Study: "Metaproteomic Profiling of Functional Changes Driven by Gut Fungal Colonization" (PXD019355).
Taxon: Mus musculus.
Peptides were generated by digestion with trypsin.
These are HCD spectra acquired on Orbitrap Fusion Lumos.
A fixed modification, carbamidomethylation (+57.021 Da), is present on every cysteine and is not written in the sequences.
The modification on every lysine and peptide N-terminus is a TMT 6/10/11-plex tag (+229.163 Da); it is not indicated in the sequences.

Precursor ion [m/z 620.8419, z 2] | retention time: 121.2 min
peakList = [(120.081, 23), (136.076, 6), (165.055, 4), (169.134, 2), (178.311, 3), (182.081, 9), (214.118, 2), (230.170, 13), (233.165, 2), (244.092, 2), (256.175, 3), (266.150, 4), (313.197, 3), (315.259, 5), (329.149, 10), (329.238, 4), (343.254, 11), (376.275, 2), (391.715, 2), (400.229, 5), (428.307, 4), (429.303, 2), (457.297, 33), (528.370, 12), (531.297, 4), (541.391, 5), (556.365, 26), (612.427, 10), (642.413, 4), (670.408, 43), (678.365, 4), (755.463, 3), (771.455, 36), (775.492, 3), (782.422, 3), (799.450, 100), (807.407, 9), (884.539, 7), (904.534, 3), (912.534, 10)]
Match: INVNEIFY, probability 99%
Modified residues: only the fixed ones | Mass error: -0.8 ppm | Explained intensity: 82% | Backbone bonds with an ion: 7 of 7 | Measured neutral mass: 1239.669 Da
Ions assigned: 182.081 -> y1, 329.149 -> y2, 343.254 -> b1, 457.297 -> b2, 556.365 -> b3, 670.408 -> b4, 799.450 -> b5, 912.534 -> b6, 782.422 -> b5-NH3, 315.259 -> a1, 429.303 -> a2, 528.370 -> a3, 642.413 -> a4, 771.455 -> a5, 884.539 -> a6, 214.118 -> internal NV, 244.092 -> internal NE, 120.081 -> imm(F), 136.076 -> imm(Y), 230.170 -> tag ion